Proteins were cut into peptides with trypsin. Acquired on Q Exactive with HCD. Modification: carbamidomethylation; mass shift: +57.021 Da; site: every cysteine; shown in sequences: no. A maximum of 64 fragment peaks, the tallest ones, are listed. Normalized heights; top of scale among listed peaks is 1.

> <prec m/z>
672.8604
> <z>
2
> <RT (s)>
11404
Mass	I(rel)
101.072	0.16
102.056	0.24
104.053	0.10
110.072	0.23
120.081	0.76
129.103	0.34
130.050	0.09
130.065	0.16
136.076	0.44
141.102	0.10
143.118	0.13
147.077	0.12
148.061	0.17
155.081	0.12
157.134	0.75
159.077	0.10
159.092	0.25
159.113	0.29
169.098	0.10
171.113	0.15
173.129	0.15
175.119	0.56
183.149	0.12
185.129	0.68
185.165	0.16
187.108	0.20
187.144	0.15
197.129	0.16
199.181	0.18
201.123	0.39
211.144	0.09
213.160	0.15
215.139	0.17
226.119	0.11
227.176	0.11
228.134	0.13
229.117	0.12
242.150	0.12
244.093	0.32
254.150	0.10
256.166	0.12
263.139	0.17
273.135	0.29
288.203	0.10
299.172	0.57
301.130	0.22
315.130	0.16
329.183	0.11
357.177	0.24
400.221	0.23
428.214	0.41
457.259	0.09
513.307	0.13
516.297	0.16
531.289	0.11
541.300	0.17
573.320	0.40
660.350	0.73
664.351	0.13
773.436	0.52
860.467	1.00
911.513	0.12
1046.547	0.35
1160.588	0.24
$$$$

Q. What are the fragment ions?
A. 175.119 y1, 288.203 y2, 516.297 y4, 573.320 y5, 660.350 y6, 773.436 y7, 860.467 y8, 1046.547 y9, 1160.588 y10, 185.129 b2, 299.172 b3, 157.134 a2, 664.351 precursor-17^2, 155.081 int. GP, 173.129 int. SL-28, 201.123 int. SL, 228.134 int. IN, 273.135 int. NW-28, 301.130 int. NW, 104.053 Imm-M, 159.092 Imm-W

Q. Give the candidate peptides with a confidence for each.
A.
1) AINWSLSGPMLR [85%]
2) ALNWSLSGPMLR [10%]
I/L variants: identical fragment masses.